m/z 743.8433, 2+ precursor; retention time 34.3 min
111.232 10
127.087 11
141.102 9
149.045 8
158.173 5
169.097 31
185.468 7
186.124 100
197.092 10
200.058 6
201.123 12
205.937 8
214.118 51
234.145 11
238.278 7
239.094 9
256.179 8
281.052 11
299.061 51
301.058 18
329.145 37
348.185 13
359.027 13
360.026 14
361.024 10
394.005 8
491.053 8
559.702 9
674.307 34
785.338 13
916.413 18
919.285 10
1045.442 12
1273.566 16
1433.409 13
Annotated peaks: 234.145 (y2+ +SK), 348.185 (y3+ +N), 674.307 (y5+ +YY), 916.413 (y7+ +NQ), 1045.442 (y8+ +E), 1273.566 (y10+ +DL), 214.118 (b2+ +NV), 329.145 (b3+ +D), 785.338 (y6-NH3+), 197.092 (b2-NH3+), 186.124 (a2+)
Top hit: NVDLENQYYNSK
How sure: very high
Modifications: none | Monoisotopic mass: 1485.6736 Da | Precursor error: -1.0 ppm | Intensity explained: 51% | Bond coverage: 7 of 11 | From protein: COP9 signalosome complex subunit 2 (COPS2, P61201) | Protein positions: 29-40 | Observed mass: 1485.672 Da

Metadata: The sample originates from Homo sapiens. The technique used to fragment the peptides was HCD.